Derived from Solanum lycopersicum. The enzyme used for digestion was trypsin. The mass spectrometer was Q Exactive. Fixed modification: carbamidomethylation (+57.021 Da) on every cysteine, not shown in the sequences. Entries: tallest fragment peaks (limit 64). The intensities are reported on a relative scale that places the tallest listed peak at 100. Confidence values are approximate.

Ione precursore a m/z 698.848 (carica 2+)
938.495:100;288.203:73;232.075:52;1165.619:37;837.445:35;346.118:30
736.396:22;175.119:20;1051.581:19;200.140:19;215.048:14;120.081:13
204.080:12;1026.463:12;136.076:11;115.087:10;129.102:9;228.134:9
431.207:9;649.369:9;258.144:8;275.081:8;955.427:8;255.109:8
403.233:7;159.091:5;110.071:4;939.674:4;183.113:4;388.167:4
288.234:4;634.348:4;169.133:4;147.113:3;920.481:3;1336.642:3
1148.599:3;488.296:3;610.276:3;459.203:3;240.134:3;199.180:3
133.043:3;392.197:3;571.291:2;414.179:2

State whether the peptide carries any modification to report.
Negative.

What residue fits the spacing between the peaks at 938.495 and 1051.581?
A residue mass of 113.084, that of leucine or isoleucine (L/I), matches the observed gap of 113.086.

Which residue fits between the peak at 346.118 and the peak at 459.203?
The separation is 113.085, consistent with leucine or isoleucine (L/I) at residue mass 113.084.

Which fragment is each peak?
y1 175.119, y2 288.203, y3 403.233, y5 649.369, y6 736.396, y7 837.445, y8 938.495, y9 1051.581, y10 1165.619, b2 232.075, b3 346.118, b4 459.203, y8-18 920.481, y10-17 1148.599, a2 204.080, a4 431.207, int. NI-28 200.140, int. NI 228.134, int. CN 275.081, int. CNI 388.167, Imm-F 120.081, Imm-C(cam) 133.043

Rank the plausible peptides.
ACNITTSFVDIR - 0.99

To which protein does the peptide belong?
Methionine gamma-lyase (A0A3Q7IFC7), residues 169 to 180 (not unique: other genes encoding it, 1).

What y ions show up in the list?
y1, y2, y3, y5, y6, y7, y8, y9 and y10.